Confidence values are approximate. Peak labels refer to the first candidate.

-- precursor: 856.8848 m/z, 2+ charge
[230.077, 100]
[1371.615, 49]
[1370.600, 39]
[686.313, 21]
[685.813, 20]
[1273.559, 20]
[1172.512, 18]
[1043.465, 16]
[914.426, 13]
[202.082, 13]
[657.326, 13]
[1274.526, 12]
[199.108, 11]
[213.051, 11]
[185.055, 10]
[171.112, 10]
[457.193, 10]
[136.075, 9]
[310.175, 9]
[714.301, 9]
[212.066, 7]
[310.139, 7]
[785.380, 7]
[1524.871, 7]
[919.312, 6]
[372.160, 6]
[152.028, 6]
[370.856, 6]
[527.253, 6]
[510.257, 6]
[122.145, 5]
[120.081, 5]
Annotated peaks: 310.175 is y2 +YK, 510.257 is y4 +EA, 657.326 is y5 +F, 785.380 is y6 +Q, 914.426 is y7 +E, 1043.465 is y8 +E, 1172.512 is y9 +E, 1273.559 is y10 +T, 1370.600 is y11 +P, 685.813 is y11 2+, 230.077 is b2 +DN, 212.066 is b2-H2O, 213.051 is b2-NH3, 202.082 is a2, 171.112 is internal-PT-CO, 199.108 is internal-PT, 457.193 is internal-PTEE, 120.081 is immonium F, 136.075 is immonium Y, 686.313 is y11 2+ isotope
What it could be:
1. DNLPTEEEQFEAYK (0.99)
Molecular formula: C75H109N17O29 | Error: -1.6 ppm | Intensity explained: 73% | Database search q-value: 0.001 | Precursor neutral mass: 1711.755 Da

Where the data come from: The protease here was trypsin. The instrument was Q Exactive HF, and the fragmentation method was HCD.